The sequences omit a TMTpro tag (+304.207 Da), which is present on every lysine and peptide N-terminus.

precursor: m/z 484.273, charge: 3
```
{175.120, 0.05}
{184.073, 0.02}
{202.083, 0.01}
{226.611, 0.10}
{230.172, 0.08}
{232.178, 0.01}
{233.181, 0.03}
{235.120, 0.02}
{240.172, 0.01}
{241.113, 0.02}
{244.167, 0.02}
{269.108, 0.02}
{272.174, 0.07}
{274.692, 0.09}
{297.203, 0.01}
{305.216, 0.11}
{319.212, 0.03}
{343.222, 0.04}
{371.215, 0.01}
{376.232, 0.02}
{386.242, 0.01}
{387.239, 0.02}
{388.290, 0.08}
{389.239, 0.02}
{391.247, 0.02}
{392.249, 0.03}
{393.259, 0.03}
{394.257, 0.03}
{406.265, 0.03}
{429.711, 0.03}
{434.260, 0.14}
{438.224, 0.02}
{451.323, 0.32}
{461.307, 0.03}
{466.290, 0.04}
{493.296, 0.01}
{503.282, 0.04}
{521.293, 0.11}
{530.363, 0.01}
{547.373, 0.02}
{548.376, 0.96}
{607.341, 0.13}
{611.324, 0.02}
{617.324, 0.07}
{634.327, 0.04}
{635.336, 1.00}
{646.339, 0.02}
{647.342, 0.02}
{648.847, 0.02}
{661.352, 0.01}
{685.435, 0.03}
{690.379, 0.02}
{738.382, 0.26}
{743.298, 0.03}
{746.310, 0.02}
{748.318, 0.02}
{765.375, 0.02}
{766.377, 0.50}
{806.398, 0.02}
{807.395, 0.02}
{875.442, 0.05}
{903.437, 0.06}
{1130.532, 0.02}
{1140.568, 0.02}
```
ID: ESNMHPK (confident, 99%)
Mods: only the fixed ones
Chemical formula: C50[13C]14H105N13[15N]4O18S
Theoretical neutral mass: 1449.7895 Da
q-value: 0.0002
Protein: RAB7A-interacting MON1-CCZ1 complex subunit 1 (Rimoc1, Q8BR90)
Position in protein: 112-118
Species: Mus musculus
Neutral mass: 1449.797 Da
Order not shown by the fragments: none
Interpreted peaks: {"635.336": "b3", "548.376": "y2", "766.377": "b4", "451.323": "y1", "738.382": "a4", "434.260": "b1", "607.341": "a3", "305.216": "whole tag", "521.293": "b2", "274.692": "y2^2+", "617.324": "b3-18", "903.437": "b5", "875.442": "a5", "503.282": "b2-18", "343.222": "y3^2+", "406.265": "a1", "685.435": "y3", "235.120": "internal HP", "241.113": "internal MH-28", "269.108": "internal MH", "184.073": "internal SN-18", "530.363": "y2-18", "493.296": "a2", "202.083": "internal SN"}

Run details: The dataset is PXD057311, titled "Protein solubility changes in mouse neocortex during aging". organism=Mus musculus. The sample: run type: fraction series; material: neocortex; fraction: basic pH fraction 64. Protease for the digest: trypsin. Instrument = Orbitrap Exploris 480; fragmentation = HCD.